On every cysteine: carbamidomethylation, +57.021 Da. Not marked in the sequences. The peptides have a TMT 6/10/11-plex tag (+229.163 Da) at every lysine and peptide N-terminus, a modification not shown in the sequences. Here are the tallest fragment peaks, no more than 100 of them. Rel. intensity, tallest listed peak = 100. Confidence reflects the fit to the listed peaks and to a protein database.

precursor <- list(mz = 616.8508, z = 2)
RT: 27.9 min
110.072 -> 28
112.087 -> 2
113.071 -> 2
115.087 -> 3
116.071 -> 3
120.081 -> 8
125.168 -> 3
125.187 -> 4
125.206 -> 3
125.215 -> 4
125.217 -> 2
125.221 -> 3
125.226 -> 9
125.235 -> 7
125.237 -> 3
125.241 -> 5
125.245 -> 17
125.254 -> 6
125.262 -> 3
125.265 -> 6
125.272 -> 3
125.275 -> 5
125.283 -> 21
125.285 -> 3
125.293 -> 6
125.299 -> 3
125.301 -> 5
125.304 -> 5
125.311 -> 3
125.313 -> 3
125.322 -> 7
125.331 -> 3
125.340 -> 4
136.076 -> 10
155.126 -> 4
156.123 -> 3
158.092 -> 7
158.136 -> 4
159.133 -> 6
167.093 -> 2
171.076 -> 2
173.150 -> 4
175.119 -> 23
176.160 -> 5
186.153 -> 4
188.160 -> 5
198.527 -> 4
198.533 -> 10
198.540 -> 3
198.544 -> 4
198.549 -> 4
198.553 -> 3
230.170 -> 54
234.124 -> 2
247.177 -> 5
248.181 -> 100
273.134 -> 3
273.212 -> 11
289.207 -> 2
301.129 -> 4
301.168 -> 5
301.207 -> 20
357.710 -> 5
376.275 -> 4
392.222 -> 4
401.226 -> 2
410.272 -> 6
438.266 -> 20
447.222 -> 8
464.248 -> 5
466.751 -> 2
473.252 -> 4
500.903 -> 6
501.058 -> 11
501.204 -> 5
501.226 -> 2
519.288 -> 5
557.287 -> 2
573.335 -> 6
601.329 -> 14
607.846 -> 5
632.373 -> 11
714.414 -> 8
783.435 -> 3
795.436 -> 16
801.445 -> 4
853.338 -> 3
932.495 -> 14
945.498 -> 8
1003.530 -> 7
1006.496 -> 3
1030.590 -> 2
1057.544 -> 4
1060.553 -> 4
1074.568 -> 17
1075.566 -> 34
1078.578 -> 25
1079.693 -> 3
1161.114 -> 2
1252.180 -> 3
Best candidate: AHYLSSGLR
Certainty: 99%
Modifications: only the fixed ones
Calculated mass: 1231.6876 Da
Precursor error: -0.5 ppm
Share of listed intensity explained: 38%
Backbone bonds with an ion: 7 of 8
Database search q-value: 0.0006
Observed mass: 1231.687 Da
Order not fixed by the main ion series: S6-G7
Labelled peaks:
cleaved tag	230.170
imm(H)	110.072
y1	175.119
b1	301.207
b2	438.266
y7	795.436
b3	601.329
y8	932.495
y6	632.373
a1	273.212
imm(Y)	136.076
b4	714.414
b7	945.498
y1-NH3	158.092
a3	573.335
a2	410.272
b7-H2O^2+	464.248
b4^2+	357.710
p-H2O^2+	607.846
y5	519.288
b5	801.445
b7^2+	473.252
b5-H2O^2+	392.222
b5-H2O	783.435
b5^2+	401.226
imm(R-NH3)	112.087
y8^2+	466.751

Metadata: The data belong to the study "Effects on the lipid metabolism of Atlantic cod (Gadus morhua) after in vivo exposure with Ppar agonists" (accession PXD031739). The material is from Gadus morhua. Conditions of this sample: material: liver. Digestion enzyme: trypsin. Acquisition: HCD on Q Exactive.